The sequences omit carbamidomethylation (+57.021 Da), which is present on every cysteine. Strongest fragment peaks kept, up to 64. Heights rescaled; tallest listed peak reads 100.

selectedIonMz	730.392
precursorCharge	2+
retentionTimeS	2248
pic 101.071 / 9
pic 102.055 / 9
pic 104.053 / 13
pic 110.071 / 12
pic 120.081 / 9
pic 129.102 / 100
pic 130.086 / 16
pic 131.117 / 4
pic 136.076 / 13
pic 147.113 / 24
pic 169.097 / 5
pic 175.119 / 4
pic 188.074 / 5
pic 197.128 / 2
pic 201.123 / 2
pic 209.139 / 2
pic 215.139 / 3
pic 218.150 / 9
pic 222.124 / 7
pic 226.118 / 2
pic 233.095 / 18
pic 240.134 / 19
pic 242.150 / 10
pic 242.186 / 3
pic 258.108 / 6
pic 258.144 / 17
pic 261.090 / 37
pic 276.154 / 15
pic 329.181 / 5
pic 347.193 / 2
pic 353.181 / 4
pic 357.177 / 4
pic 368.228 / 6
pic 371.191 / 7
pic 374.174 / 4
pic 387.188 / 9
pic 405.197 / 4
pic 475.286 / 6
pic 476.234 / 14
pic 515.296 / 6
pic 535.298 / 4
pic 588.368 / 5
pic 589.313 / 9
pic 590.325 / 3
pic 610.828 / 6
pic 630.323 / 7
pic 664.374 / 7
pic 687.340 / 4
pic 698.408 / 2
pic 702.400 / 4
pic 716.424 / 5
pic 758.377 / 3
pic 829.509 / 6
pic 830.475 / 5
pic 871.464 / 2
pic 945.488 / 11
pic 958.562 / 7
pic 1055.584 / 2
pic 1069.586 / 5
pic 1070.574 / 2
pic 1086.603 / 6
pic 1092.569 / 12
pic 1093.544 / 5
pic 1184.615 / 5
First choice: MEIQEIQLKEAK
Est. probability: 50%
Other possibilities: MELQEIQLKEAK, probability 50%
Precursor neutral mass: 1458.769 Da
Fragment annotation (best match): 101.071 immonium Q, 102.055 immonium E, 104.053 immonium M, 129.102 y1-H2O, 130.086 y1-NH3, 147.113 y1, 201.123 y2-NH3, 218.150 y2, 233.095 a2, 261.090 b2, 329.181 y3-H2O, 347.193 y3, 353.181 internal EIQ-H2O, 371.191 internal EIQ, 374.174 b3, 475.286 y4, 535.298 y9-NH3++, 588.368 y5, 698.408 y6-H2O, 716.424 y6, 829.509 y7, 958.562 y8, 1069.586 y9-NH3, 1086.603 y9

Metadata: The sample was prepared from Homo sapiens. Recorded for this sample: clinical group: rheumatoid arthritis; material: CD14+ monocytes; method: LC-MS/MS Q Exactive. Protein digestion was performed with trypsin. Method used for fragmentation: HCD.